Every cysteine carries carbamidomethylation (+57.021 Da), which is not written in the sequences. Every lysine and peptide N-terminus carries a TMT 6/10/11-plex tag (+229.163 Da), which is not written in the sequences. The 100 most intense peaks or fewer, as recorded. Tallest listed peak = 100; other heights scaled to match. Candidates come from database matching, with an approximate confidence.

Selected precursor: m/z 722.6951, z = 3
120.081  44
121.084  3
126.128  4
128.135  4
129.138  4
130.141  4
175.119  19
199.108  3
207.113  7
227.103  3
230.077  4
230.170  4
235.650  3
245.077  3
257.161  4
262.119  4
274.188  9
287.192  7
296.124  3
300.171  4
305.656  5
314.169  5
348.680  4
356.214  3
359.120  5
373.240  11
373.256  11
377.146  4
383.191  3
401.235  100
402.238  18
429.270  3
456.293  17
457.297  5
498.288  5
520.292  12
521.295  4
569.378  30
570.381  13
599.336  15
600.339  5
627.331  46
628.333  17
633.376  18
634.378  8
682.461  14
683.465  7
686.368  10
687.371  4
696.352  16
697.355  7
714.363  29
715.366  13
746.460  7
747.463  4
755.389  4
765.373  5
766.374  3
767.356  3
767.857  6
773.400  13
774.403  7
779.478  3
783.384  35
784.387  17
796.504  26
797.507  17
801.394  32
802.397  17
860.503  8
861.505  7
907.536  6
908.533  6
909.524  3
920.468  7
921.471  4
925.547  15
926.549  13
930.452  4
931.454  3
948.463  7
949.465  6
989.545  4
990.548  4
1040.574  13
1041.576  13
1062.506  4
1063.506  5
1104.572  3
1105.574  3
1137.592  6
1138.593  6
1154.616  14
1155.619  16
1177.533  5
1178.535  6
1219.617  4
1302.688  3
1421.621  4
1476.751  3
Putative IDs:
1. GNPESSFNDENLLM[Oxidation]VVR (99%)
PTMs: oxidation on M14 | Formula: C89[13C]4H149N24[15N]O32S | Calculated monoisotopic mass: 2165.0626 Da | Mass error: +0.4 ppm | Explained intensity: 90% | Cleavages seen: 16 of 16 | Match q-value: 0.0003
Assigned peaks:
| m/z | ion |
|---|---|
| 401.235 | b2 |
| 627.331 | b4 |
| 120.081 | Imm-F |
| 783.384 | b6-H2O |
| 801.394 | b6 |
| 569.378 | y5-CH4SO |
| 714.363 | b5 |
| 796.504 | y7-CH4SO |
| 175.119 | y1 |
| 402.238 | b2 isotope |
| 633.376 | y5 |
| 784.387 | b6-H2O isotope |
| 797.507 | y7-CH4SO isotope |
| 628.333 | b4 isotope |
| 802.397 | b6 isotope |
| 456.293 | y4-CH4SO |
| 696.352 | b5-H2O |
| 1155.619 | y10-CH4SO isotope |
| 925.547 | y8-CH4SO |
| 599.336 | a4 |
| 682.461 | y6-CH4SO |
| 1154.616 | y10-CH4SO |
| 715.366 | b5 isotope |
| 926.549 | y8-CH4SO isotope |
| 1040.574 | y9-CH4SO |
| 1041.576 | y9-CH4SO isotope |
| 773.400 | a6 |
| 570.381 | y5-CH4SO isotope |
| 520.292 | y4 |
| 373.256 | y3 |
| 373.240 | a2 |
| 686.368 | a5 |
| 274.188 | y2 |
| 634.378 | y5 isotope |
| 860.503 | y7 |
| 948.463 | b7 |
| 683.465 | y6-CH4SO isotope |
| 697.355 | b5-H2O isotope |
| 287.192 | b1 |
| 746.460 | y6 |
| 774.403 | a6 isotope |
| 861.505 | y7 isotope |
| 920.468 | a7 |
| 949.465 | b7 isotope |
| 1178.535 | b9 isotope |
| 457.297 | y4-CH4SO isotope |
| 498.288 | b3 |
| 1177.533 | b9 |
| 600.339 | a4 isotope |
| 1063.506 | b8 isotope |
| 359.120 | internal-NDE |
| 1062.506 | b8 |
| 989.545 | y8 |
| 921.471 | a7 isotope |
| 230.170 | cleaved tag |
| 129.138 | reporter ion |
| 126.128 | reporter ion |
| 257.161 | y2-NH3 |
| 230.077 | internal-ND |
| 128.135 | reporter ion |
| 747.463 | y6 isotope |
| 521.295 | y4 isotope |
| 930.452 | b7-H2O |
| 687.371 | a5 isotope |
| 130.141 | reporter ion |
| 262.119 | internal-FN |
| 377.146 | internal-FND |
| 990.548 | y8 isotope |
| 121.084 | Imm-F isotope |
| 1105.574 | y9 isotope |
| 227.103 | internal-PE |
| 199.108 | internal-PE-CO |
| 245.077 | internal-DE |
| 1104.572 | y9 |
| 931.454 | b7-H2O isotope |

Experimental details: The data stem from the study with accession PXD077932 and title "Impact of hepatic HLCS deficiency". Sample organism: Mus musculus. The sample: run type: fraction series; material: liver; genotype: Hlcs floxed; time: 24 h fasted; tmt mix: eGFP-injected control and iCre-injected Hlcs liver knockout; fraction: 18. Digestion was done with trypsin. Instrument used: Orbitrap Fusion Lumos. Fragmentation used: HCD.